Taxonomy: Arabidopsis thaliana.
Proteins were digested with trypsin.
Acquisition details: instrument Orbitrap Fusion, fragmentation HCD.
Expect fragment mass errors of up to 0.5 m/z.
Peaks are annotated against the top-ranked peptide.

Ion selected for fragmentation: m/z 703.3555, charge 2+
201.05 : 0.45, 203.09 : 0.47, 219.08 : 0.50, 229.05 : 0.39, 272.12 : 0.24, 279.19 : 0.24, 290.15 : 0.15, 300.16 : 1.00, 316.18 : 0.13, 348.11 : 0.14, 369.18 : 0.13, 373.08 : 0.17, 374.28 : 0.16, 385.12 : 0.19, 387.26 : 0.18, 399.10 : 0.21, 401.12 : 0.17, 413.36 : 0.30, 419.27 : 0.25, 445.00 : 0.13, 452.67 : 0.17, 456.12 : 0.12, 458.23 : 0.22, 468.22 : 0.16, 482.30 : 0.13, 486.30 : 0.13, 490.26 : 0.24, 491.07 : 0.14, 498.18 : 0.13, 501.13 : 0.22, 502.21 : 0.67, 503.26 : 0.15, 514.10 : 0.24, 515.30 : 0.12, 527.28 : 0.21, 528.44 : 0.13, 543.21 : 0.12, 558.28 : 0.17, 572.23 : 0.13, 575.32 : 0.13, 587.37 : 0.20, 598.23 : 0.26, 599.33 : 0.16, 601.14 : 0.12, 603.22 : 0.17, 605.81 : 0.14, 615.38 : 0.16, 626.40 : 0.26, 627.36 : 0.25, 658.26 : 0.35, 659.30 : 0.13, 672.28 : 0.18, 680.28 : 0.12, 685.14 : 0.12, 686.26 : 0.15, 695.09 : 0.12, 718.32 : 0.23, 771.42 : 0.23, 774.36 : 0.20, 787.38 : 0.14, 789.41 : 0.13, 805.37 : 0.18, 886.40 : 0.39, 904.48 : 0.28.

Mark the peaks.
- y2 +LA, 203.09
- y5 +PMA, 502.21
- b2 +AF, 219.08
- b3 +A, 290.15
- b4 +E, 419.27
- b5 +A, 490.26
- b6 +L, 603.22
- b7 +D, 718.32
- b8 +S, 805.37
- b9 +V, 904.48
- b2-18, 201.05
- b3-18, 272.12
- b4-18, 401.12
- b8-18, 787.38
- b9-18, 886.40
- a6, 575.32
- y5+i, 503.26

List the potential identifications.
AFAEALDSVPMALA (very strong)

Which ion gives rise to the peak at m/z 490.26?
Ion: b5. m/z: 490.26. Corresponds to the first 5 residues (AFAEA), charge 1+.

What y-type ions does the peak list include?
y2 and y5.

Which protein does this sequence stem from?
T-complex protein 1 subunit epsilon (CCT5, O04450), residues 446 to 459; the same sequence is also encoded elsewhere (other genes: 1).

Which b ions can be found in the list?
b2, b3, b4, b5, b6, b7, b8 and b9.